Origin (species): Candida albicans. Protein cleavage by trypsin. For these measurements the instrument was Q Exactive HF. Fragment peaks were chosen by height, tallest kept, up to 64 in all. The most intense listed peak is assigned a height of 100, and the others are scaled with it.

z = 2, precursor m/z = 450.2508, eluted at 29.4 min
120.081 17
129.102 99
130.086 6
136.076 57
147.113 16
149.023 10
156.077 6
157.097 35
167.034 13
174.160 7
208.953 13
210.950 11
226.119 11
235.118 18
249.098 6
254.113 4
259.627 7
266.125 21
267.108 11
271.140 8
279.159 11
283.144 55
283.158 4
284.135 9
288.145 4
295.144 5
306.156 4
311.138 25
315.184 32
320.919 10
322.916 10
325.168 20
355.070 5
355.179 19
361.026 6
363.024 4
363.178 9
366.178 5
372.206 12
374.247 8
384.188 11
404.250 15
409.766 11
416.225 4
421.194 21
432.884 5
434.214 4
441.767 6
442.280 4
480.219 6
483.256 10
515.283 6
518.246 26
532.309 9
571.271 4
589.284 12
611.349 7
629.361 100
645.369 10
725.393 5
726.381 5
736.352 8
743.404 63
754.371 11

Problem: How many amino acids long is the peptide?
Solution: It has 9 residues.

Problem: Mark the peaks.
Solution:
y1: 147.113
y4: 404.250
y5: 532.309
y6: 629.361
y6 2+: 315.184
y7: 743.404
y7 2+: 372.206
b2: 157.097
b3: 271.140
y1-NH3: 130.086
y5-NH3: 515.283
y6-H2O: 611.349
y7-H2O: 725.393
y7-NH3: 726.381
b3-NH3: 254.113
a2: 129.102
int. PQ: 226.119
int. PQSA: 384.188
int. PQSAV: 483.256

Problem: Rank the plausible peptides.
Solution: {"GVNPQSAVK": "99%"}

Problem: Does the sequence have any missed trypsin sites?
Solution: None were missed.

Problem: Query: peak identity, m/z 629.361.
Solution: That's y6 at m/z 629.361, in other words the last 6 residues (PQSAVK), charge 1+.

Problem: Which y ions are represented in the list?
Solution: y1, y4, y5, y6 and y7.